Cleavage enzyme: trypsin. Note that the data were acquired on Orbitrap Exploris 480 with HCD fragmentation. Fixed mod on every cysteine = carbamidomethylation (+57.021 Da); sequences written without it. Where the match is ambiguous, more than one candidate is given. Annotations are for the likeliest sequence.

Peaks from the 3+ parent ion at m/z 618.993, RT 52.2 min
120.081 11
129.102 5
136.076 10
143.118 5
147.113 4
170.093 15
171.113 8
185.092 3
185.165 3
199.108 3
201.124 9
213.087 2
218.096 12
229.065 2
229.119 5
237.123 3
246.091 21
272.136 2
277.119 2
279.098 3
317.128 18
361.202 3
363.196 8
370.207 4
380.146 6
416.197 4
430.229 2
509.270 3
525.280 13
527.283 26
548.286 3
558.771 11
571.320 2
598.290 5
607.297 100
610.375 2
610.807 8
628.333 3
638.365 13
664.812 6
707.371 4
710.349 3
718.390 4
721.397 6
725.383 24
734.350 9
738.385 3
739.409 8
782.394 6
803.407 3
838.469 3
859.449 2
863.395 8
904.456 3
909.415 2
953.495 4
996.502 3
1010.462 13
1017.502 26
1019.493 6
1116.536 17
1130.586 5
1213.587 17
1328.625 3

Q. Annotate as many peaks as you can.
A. y1 = 147.113 | y4 = 430.229 | y5 = 527.283 | y6 = 628.333 | y7 = 725.383 | y7²⁺ = 363.196 | y8 = 838.469 | y9 = 953.495 | b2 = 272.136 | b5 = 525.280 | b6 = 638.365 | b7 = 739.409 | b7²⁺ = 370.207 | b9 = 1017.502 | b10 = 1130.586 | y1-H2O = 129.102 | y5-H2O = 509.270 | y7-H2O = 707.371 | b7-H2O = 721.397 | b7-H2O²⁺ = 361.202 | TYD internal = 380.146 | Imm-Y = 136.076

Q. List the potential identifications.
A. RDPGVITYDLPTPPGEK
Reliability: 0.99
Probable co-eluting peptide: NMAVLDPPDADHLYSAK/3 at m/z 619.63, with b2 = 246.091 | b3 = 317.128 | b4 = 416.197 | y6 = 718.390 | y8 = 904.456 | y10 = 1116.536 | y11 = 1213.587